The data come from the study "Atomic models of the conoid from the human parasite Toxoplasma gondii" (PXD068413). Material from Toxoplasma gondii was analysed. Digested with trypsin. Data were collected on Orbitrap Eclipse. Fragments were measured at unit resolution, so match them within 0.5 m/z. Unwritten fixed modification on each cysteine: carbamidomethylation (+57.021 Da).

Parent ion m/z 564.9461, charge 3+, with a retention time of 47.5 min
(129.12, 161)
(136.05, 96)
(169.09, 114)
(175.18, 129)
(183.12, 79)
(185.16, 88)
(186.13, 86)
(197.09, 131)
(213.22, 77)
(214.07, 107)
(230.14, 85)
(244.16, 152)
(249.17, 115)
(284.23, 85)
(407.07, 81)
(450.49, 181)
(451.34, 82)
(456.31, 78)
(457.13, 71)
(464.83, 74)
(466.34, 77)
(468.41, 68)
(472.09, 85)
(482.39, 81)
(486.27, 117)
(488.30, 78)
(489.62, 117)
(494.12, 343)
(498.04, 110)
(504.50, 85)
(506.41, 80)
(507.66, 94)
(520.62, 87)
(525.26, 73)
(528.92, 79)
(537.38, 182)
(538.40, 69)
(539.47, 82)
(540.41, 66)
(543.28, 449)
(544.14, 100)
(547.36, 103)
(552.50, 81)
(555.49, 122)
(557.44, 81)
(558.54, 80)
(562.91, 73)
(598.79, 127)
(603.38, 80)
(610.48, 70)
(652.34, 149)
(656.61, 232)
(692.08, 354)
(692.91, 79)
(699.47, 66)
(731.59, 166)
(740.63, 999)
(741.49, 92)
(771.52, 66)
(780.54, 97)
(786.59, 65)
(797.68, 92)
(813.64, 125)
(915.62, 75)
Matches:
1. VNPADSDTIKDAFGSR (prob. 99%)
PTMs: none
Elemental formula: C71H113N21O27
Monoisotopic mass: 1691.8115 Da
Error: +2.9 ppm
Matched intensity: 44%
From protein: Transmembrane protein (TGME49_205360, S8GDT3)
Protein positions: 2507-2522
Species: Toxoplasma gondii
Neutral mass: 1691.816 Da
Order taken from the database: T8-I9, F13-S15
Fragment annotation: y14^2 at 740.63; y13^2 at 692.08; y14^3 at 494.12; y12^2 at 656.61; y5 at 537.38; y2-H2O at 244.16; y6 at 652.34; b2-NH3 at 197.09; y1 at 175.18; y11^2 at 598.79; y10^2 at 555.49; y9^2 at 498.04; b2 at 214.07; y7 at 780.54; y15^2 at 797.68; y4 at 466.34; y5+i at 538.40; b7 at 699.47